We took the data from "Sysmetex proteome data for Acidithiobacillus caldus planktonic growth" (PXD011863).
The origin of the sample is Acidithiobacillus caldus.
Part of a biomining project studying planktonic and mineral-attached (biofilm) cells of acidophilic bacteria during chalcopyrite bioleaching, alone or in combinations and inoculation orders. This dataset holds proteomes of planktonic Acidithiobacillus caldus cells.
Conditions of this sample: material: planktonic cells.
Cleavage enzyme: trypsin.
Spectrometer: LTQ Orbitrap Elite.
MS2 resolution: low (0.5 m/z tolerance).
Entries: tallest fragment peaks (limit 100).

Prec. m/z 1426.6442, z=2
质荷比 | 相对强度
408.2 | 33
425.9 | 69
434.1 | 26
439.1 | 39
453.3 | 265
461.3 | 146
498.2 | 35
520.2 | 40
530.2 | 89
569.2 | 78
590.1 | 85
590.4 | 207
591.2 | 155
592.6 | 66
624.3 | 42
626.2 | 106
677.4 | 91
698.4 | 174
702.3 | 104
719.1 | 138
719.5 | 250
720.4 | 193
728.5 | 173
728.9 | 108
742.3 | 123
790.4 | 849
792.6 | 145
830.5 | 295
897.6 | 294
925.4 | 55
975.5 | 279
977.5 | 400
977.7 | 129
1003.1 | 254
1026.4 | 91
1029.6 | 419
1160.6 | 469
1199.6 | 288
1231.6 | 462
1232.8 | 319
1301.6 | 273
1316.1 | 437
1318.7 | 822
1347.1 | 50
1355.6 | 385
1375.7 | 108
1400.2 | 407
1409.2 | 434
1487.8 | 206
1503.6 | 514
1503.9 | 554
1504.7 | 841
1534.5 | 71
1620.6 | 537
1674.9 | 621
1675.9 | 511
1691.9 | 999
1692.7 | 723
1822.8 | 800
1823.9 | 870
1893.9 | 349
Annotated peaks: y4 461.3 | y5 +E 590.4 | y6 +E 719.5 | y7 +A 790.4 | y11 1231.6 | y12 +S 1318.7 | y14 +AN 1503.9 | y16 +ST 1691.9 | y17 +M 1822.8 | y18 +A 1893.9 | b9 830.5 | b11 +QA 1029.6 | b17 1620.6 | y6-NH3 702.3 | y12-NH3 1301.6 | b5-NH3 439.1 | b7-H2O 626.2 | b8-NH3 698.4 | y10 or b12 1160.6 | y16 iso1 1692.7 | y17 iso1 1823.9
Proposed peptide: ANAAQSTADQAMSTANSANQKAEEANEK picked at isotope +1
Match probability: 90%
Runners-up: none found
PTMs: none
Chemical formula: C111H183N37O49S
Theoretical neutral mass: 2850.2686 Da
Cleavages seen: 11 of 27
Source protein: Lipoprotein (BAE27_07900, A0A1E7YZ59)
Observed mass: 2851.274 Da (M+1 peak)